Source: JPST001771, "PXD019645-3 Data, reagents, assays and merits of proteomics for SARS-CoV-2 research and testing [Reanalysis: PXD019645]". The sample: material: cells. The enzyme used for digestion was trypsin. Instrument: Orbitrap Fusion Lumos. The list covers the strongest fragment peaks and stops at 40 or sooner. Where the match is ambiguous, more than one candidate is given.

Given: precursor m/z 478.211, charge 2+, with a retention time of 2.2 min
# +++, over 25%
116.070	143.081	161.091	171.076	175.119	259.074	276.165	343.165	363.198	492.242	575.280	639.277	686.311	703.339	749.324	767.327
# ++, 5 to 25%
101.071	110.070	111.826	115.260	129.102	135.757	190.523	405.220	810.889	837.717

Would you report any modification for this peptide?
Yes, the peptide carries oxidation on M4.

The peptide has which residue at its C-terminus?
The residue is arginine (R).

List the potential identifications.
STQM(+15.99)ESTR
Confidence in the match: high, 99%
Also possible: none in contention

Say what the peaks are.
{"101.071": "Imm-Q", "161.091": "a2", "171.076": "b2-H2O", "175.119": "y1", "276.165": "y2", "363.198": "y3", "492.242": "y4", "575.280": "y5-CH4SO", "639.277": "y5", "703.339": "y6-CH4SO", "749.324": "y6-H2O", "767.327": "y6"}

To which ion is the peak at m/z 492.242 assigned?
The peak at m/z 492.242 is the ion y4, which here means the last 4 residues (ESTR), charge 1+.

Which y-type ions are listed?
y1, y2, y3, y4, y5 and y6.

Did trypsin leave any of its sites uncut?
No missed sites.